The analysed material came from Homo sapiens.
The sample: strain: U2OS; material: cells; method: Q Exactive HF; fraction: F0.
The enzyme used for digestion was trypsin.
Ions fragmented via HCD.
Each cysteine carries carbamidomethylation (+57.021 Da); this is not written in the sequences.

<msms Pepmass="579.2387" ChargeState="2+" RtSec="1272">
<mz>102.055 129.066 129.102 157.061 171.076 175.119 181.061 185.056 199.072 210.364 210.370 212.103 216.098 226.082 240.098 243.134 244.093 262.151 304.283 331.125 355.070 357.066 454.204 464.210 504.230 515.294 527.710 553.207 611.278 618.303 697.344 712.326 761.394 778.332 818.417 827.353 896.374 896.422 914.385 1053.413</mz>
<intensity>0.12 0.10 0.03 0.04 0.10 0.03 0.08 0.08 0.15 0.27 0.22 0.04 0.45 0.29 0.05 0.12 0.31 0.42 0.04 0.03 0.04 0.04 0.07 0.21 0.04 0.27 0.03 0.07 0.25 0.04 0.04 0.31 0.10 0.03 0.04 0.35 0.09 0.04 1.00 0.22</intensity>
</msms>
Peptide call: NESDTFSDSR
Probability: 99%
Alternatives: -
Modified residues: none; Formula: C45H68N14O22; Share of listed intensity explained: 62%; Bond coverage: 7 of 9; Source protein: E3 ubiquitin-protein ligase Topors (TOPORS, Q9NS56); Location: 838-847; Taxon: Homo sapiens; Precursor neutral mass: 1156.463 Da
Assignments: imm E (102.055) | y_1 (175.119) | a_2 (216.098) | b_2-H2O (226.082) | b_2 (244.093) | y_2 (262.151) | b_3 (331.125) | y_4 (464.210) | y_5 (611.278) | y_6 (712.326) | y_7 (827.353) | y_8-H2O (896.374) | y_8 (914.385)